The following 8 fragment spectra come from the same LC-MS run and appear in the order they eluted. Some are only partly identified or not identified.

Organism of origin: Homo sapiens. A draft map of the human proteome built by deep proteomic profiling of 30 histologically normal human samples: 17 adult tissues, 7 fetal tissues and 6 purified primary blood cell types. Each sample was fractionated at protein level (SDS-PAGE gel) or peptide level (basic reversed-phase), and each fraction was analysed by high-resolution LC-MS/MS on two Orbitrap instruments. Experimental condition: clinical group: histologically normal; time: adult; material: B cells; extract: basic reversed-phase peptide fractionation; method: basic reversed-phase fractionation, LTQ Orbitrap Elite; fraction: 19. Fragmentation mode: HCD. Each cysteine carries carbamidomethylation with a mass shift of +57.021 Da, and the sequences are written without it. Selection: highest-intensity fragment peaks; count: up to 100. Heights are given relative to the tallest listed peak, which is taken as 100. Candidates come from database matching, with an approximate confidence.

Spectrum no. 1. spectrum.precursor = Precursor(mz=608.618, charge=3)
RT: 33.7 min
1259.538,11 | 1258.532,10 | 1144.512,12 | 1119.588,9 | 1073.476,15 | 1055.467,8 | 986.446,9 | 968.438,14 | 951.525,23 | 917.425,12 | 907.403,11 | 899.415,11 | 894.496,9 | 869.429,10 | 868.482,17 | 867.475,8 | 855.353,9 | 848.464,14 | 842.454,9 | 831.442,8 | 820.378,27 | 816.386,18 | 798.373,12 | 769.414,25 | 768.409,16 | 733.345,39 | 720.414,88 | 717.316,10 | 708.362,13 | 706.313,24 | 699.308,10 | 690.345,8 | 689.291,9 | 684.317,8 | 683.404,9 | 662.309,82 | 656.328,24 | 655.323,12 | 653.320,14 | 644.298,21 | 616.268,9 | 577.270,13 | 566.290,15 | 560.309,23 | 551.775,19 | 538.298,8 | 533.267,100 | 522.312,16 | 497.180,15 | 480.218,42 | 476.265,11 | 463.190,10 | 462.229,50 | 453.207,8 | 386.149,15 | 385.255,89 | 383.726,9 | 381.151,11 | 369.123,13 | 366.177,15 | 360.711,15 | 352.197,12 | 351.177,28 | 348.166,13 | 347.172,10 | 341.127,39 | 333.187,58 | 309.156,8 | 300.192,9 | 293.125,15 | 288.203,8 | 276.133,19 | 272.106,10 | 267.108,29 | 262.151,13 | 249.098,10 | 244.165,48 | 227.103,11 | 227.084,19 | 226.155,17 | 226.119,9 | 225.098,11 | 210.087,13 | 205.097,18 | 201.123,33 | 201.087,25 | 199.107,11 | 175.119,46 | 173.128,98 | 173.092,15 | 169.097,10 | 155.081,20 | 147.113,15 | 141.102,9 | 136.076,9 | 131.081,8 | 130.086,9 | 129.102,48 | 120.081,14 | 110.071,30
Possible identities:
1) SIVEHSYTSSAEAEASR | secure
Modified residues: none
From protein: Apolipoprotein L3 (APOL3, O95236)
Position in protein: 238-254
Assigned peaks:
175.119	y1
262.151	y2
333.187	y3
462.229	y4
533.267	y5
662.309	y6
733.345	y7
820.378	y8
907.403	y9
201.123	b2
300.192	b3
566.290	b5
653.320	b6
816.386	b7
917.425	b8
644.298	y6-H2O
798.373	b7-H2O
899.415	b8-H2O
986.446	b9-H2O
173.128	a2
538.298	a5
348.166	int VEH-H2O
366.177	int VEH
453.207	int VEHS
110.071	imm. H
136.076	imm. Y

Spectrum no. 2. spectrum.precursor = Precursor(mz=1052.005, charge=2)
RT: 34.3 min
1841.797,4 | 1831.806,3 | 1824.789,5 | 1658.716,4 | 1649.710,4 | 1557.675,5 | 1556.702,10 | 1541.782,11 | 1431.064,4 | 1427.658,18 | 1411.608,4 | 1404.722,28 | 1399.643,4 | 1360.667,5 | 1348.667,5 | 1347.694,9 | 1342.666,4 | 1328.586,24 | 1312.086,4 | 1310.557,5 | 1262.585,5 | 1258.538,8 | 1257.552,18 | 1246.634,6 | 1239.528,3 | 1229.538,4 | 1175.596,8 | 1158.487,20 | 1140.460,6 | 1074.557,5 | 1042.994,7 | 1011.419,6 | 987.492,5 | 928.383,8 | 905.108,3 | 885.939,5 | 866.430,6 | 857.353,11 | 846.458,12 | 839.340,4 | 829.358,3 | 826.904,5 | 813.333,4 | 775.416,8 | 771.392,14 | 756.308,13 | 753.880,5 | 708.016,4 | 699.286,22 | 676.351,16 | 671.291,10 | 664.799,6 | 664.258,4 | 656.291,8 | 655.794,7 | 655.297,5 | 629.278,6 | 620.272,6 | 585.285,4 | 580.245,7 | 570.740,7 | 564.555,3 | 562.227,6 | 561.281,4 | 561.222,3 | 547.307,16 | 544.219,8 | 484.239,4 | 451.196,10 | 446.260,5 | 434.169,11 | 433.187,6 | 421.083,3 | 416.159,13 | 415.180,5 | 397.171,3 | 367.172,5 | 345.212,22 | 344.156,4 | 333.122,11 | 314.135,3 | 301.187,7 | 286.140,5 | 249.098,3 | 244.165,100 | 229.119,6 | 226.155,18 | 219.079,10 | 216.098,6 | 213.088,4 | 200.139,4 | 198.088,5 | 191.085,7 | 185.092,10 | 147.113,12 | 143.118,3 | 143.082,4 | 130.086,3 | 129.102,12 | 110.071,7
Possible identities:
1) SMNTQHGTATEVAVETTTPK | secure
Modified residues: none
From protein: Tyrosine-protein kinase BAZ1B (BAZ1B, Q9UIG0)
Position in protein: 966-985
Assigned peaks:
147.113	y1
244.165	y2
345.212	y3
446.260	y4
547.307	y5
676.351	y6
775.416	y7
846.458	y8
1074.557	y10
1246.634	y12
1347.694	y13
1404.722	y14
1541.782	y15
771.392	y15(2+)
885.939	y17(2+)
219.079	b2
333.122	b3
434.169	b4
562.227	b5
699.286	b6
756.308	b7
857.353	b8
928.383	b9
1158.487	b11
1257.552	b12
629.278	b12(2+)
1328.586	b13
664.799	b13(2+)
1427.658	b14
1556.702	b15
129.102	y1-H2O
130.086	y1-NH3
226.155	y2-H2O
826.904	y16-NH3(2+)
416.159	b4-H2O
544.219	b5-H2O
839.340	b8-H2O
1011.419	b10-H2O
1140.460	b11-H2O
570.740	b11-H2O(2+)
1239.528	b12-H2O
620.272	b12-H2O(2+)
655.794	b13-H2O(2+)
656.291	b13-NH3(2+)
191.085	a2
671.291	a6
829.358	a8
1042.994	prec-H2O(2+)
198.088	int NT-H2O
216.098	int NT
229.119	int EV
344.156	int NTQ
367.172	int TQH
110.071	imm. H

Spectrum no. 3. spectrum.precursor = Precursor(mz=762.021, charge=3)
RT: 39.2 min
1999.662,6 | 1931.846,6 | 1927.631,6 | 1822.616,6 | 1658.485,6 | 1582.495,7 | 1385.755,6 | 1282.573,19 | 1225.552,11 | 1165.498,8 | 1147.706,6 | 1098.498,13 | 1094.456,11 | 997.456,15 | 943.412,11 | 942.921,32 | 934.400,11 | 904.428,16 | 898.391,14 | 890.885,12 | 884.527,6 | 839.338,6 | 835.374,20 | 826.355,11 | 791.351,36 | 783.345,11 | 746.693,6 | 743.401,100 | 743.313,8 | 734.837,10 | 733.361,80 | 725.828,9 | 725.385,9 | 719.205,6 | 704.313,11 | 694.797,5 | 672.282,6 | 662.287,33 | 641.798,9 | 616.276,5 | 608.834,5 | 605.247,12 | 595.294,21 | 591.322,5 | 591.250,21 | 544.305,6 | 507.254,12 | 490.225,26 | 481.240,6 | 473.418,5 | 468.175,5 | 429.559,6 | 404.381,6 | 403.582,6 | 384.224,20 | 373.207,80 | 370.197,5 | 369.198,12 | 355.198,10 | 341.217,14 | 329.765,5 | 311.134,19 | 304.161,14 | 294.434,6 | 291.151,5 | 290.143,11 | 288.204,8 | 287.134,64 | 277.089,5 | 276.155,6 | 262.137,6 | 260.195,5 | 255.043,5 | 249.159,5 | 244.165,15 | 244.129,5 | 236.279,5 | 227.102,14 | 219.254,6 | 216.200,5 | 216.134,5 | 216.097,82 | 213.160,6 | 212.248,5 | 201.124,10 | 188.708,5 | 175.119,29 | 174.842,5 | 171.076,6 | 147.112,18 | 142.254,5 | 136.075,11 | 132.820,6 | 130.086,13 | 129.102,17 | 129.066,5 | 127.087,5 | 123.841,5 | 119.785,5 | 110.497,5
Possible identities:
1) TNALSQSNGQ[Deamidated]GPSHLSVDGEER | favoured
2) TNALSQSN[Deamidated]GQGPSHLSVDGEER | outside chance
The fragments leave the site open.
From protein: E3 ubiquitin-protein ligase UBR4 (UBR4, Q5T4S7)
Position in protein: 1607-1628
Assigned peaks under the best match:
175.119	y1
304.161	y2
490.225	y4
605.247	y5
704.313	y6
791.351	y7
904.428	y8
641.798	y12(2+)
734.837	y14(2+)
835.374	y16(2+)
942.921	y18(2+)
216.097	b2
287.134	b3
725.828	y14-H2O(2+)
783.345	y15-NH3(2+)
890.885	y17-NH3(2+)
934.400	y18-NH3(2+)
1225.552	b13-H2O

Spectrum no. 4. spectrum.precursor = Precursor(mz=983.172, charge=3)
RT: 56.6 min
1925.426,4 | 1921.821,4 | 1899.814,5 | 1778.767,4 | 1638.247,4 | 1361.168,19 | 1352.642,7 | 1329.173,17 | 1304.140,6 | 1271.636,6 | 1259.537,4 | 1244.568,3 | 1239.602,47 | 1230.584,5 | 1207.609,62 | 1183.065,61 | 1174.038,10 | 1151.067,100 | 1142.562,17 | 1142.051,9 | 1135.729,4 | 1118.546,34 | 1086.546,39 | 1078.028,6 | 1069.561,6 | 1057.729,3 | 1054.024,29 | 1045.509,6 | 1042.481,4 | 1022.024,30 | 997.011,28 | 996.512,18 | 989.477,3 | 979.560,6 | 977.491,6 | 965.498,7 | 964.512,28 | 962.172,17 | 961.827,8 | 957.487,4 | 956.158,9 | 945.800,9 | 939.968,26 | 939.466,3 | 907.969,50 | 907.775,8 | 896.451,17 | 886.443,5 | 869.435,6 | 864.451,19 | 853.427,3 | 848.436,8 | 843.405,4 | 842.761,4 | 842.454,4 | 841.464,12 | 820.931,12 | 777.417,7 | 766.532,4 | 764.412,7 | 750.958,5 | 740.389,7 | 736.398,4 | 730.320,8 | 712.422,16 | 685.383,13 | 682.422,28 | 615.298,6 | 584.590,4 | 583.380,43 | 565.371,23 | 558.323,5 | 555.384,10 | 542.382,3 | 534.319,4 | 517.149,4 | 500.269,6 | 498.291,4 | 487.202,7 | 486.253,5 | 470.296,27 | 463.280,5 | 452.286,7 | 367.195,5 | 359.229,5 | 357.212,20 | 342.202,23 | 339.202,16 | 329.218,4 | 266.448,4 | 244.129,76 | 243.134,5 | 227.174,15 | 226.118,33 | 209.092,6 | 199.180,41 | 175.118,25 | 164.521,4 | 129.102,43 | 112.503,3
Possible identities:
1) IIDKLEEDISSSM[Oxidation]TNSTAASRPPVTLR | secure
Modified residues: oxidation on M13
From protein: Poly(rC)-binding protein 2 (PCBP2, Q15366)
Position in protein: 75-101
Assigned peaks:
175.118	y1
682.422	y6
463.280	y8(2+)
534.319	y10(2+)
685.383	y13(2+)
896.451	y17(2+)
939.968	y18(2+)
996.512	y19(2+)
1054.024	y20(2+)
1118.546	y21(2+)
1183.065	y22(2+)
1239.602	y23(2+)
869.435	y24(3+)
1361.168	y25(2+)
907.775	y25(3+)
227.174	b2
342.202	b3
470.296	b4
583.380	b5
712.422	b6
841.464	b7
979.560	y9-NH3
864.451	y17-CH4SO(2+)
907.969	y18-CH4SO(2+)
964.512	y19-CH4SO(2+)
1022.024	y20-CH4SO(2+)
1045.509	y20-NH3(2+)
1086.546	y21-CH4SO(2+)
1151.067	y22-CH4SO(2+)
1207.609	y23-CH4SO(2+)
1329.173	y25-CH4SO(2+)
1352.642	y25-NH3(2+)
452.286	b4-H2O
565.371	b5-H2O
939.466	b8-NH3
199.180	a2
555.384	a5
977.491	prec-NH3(3+)
226.118	int TAA-H2O
244.129	int TAA
357.212	int IDK
486.253	int DKLE
487.202	int LEED
500.269	int KLEE
997.011	y19(2+) isotope

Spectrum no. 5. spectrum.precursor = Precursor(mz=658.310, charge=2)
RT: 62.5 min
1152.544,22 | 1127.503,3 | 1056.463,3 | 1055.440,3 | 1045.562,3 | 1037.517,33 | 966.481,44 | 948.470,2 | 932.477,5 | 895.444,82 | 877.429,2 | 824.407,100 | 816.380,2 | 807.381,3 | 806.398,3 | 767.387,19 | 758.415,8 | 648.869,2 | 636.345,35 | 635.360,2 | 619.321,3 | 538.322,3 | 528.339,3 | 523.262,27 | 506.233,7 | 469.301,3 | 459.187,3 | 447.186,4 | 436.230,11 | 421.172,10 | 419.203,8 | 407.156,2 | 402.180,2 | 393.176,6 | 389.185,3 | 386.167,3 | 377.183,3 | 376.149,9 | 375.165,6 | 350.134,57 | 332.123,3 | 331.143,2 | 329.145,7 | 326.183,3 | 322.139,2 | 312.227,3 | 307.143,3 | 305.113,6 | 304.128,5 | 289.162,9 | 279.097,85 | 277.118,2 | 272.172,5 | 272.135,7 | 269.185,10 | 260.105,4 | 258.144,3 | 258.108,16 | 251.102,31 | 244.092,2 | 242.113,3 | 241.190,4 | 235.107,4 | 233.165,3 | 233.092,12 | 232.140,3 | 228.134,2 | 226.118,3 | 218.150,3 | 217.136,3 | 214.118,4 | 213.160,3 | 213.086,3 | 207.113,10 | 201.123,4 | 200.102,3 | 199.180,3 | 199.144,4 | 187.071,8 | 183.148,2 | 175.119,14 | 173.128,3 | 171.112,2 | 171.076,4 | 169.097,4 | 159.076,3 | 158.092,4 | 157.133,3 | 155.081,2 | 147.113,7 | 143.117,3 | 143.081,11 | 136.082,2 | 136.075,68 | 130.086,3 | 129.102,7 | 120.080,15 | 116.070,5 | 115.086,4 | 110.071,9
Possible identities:
1) YDAAAGMLSFGGR | secure
Modified residues: none
From protein: Actin-related protein 2/3 complex subunit 1B (ARPC1B, O15143)
Position in protein: 272-284
Assigned peaks:
175.119	y1
232.140	y2
289.162	y3
436.230	y4
523.262	y5
636.345	y6
767.387	y7
824.407	y8
895.444	y9
966.481	y10
1037.517	y11
1152.544	y12
279.097	b2
350.134	b3
421.172	b4
158.092	y1-NH3
272.135	y3-NH3
419.203	y4-NH3
506.233	y5-NH3
619.321	y6-NH3
806.398	y8-H2O
807.381	y8-NH3
877.429	y9-H2O
948.470	y10-H2O
332.123	b3-H2O
251.102	a2
322.139	a3
393.176	a4
115.086	int AA-CO
143.081	int AA
159.076	int DA-CO
173.128	int LS-CO
187.071	int DA
200.102	int AAG
201.123	int LS
207.113	int SF-CO
214.118	int AAA
235.107	int SF
258.108	int DAA
260.105	int AGM
329.145	int DAAA
331.143	int AAGM
389.185	int GMLS
120.080	imm. F
136.075	imm. Y

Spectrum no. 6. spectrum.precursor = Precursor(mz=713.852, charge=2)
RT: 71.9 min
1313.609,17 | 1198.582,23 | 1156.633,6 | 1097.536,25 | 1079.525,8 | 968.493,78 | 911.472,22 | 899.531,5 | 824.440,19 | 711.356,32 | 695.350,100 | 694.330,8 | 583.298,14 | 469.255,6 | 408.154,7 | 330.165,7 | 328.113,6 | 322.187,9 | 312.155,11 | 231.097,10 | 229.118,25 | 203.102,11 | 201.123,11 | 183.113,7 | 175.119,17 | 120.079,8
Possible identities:
1) LDTEGSIQNFFR | secure
Modified residues: none
From protein: Phosphatidylinositol 3-kinase catalytic subunit type 3 (PIK3C3, Q8NEB9)
Position in protein: 694-705
Assigned peaks:
175.119	y1
322.187	y2
469.255	y3
583.298	y4
711.356	y5
824.440	y6
911.472	y7
968.493	y8
1097.536	y9
1198.582	y10
1313.609	y11
229.118	b2
330.165	b3
694.330	y5-NH3
1079.525	y9-H2O
312.155	b3-H2O
201.123	a2
203.102	int TE-CO
231.097	int TE
120.079	imm. F

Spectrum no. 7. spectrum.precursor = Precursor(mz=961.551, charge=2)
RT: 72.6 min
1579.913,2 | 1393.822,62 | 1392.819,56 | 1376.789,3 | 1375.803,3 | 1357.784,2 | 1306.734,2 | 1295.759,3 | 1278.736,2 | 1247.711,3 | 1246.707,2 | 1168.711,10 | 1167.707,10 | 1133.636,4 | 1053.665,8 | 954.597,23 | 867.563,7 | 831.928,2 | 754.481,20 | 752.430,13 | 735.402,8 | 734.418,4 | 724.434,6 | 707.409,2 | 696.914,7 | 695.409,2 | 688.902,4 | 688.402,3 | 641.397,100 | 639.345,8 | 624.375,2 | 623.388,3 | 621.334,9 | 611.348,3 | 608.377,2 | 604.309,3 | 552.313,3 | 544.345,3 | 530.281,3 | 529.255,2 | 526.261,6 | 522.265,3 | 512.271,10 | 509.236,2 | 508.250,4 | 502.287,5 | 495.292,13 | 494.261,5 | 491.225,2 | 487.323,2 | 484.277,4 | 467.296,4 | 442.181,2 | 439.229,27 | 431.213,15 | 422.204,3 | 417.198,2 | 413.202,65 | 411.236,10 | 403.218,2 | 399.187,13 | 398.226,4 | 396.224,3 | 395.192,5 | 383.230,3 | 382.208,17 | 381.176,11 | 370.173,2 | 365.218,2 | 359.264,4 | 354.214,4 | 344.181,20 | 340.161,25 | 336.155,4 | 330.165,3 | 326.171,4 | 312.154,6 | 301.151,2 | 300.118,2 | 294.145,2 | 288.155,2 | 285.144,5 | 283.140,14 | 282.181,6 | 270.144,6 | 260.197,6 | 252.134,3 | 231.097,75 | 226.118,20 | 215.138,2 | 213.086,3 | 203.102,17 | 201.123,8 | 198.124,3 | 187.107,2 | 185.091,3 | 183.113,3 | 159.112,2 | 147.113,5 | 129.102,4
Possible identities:
1) TELSVPQNVSLLPGQVIK | secure
Modified residues: none
From protein: Signal-transducing adaptor protein 1 (STAP1, Q9ULZ2)
Position in protein: 120-137
Assigned peaks:
147.113	y1
260.197	y2
359.264	y3
487.323	y4
544.345	y5
641.397	y6
754.481	y7
867.563	y8
954.597	y9
1053.665	y10
1167.707	y11
1295.759	y12
1392.819	y13
696.914	y13(2+)
231.097	b2
344.181	b3
431.213	b4
530.281	b5
129.102	y1-H2O
624.375	y6-NH3
1278.736	y12-NH3
1375.803	y13-NH3
688.402	y13-NH3(2+)
213.086	b2-H2O
326.171	b3-H2O
413.202	b4-H2O
512.271	b5-H2O
203.102	a2
403.218	a4
502.287	a5
159.112	int SV-CO
183.113	int LS-H2O
187.107	int SV
198.124	int PQ-CO
201.123	int LS
226.118	int PQ
283.140	int PGQ
301.151	int NVS
312.154	int ELS-H2O
330.165	int ELS
340.161	int PQN
382.208	int PGQV
396.224	int LPGQ
439.229	int VPQN
495.292	int PGQVI
526.261	int PQNVS
639.345	int PQNVSL
688.902	y13-NH3(2+) isotope
1168.711	y11 isotope
1393.822	y13 isotope

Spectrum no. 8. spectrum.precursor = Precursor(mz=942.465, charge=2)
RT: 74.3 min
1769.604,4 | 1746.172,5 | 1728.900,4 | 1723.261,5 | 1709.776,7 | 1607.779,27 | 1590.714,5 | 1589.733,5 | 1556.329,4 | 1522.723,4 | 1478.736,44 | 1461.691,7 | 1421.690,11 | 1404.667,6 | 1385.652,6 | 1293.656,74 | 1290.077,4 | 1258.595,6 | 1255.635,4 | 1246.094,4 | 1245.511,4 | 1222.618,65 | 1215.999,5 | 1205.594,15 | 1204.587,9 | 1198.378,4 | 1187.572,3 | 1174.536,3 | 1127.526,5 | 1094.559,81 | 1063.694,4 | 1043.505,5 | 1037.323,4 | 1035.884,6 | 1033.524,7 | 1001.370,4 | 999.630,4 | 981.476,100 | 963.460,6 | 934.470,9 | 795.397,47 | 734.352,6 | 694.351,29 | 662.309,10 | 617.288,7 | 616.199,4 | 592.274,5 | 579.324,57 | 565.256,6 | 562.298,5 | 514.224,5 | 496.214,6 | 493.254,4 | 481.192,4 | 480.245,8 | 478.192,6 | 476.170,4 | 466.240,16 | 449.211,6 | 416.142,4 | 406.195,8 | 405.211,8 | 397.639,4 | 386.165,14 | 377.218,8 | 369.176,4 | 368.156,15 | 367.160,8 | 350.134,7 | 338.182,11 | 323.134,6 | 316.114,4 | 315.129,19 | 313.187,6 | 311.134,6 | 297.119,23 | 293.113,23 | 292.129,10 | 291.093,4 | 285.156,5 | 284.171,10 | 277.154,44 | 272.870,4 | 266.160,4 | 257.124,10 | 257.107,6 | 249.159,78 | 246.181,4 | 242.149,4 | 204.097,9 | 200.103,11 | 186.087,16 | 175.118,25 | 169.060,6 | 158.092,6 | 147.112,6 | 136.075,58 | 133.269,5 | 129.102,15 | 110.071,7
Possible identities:
1) IYEGQAQLWTDLQYR | secure
Modified residues: none
From protein: E3 ubiquitin-protein ligase RNF213 (RNF213, Q63HN8)
Position in protein: 568-582
Assigned peaks:
175.118	y1
338.182	y2
466.240	y3
579.324	y4
694.351	y5
795.397	y6
981.476	y7
1094.559	y8
1222.618	y9
1293.656	y10
1478.736	y12
1607.779	y13
277.154	b2
406.195	b3
662.309	b6
158.092	y1-NH3
449.211	y3-NH3
562.298	y4-NH3
963.460	y7-H2O
1205.594	y9-NH3
249.159	a2
186.087	int GQ
200.103	int QA
242.149	int QL
257.124	int GQA
292.129	int QY
293.113	int YE
297.119	int EGQ-H2O
313.187	int AQL
315.129	int EGQ
350.134	int YEG
386.165	int EGQA
405.211	int LQY
478.192	int YEGQ
136.075	imm. Y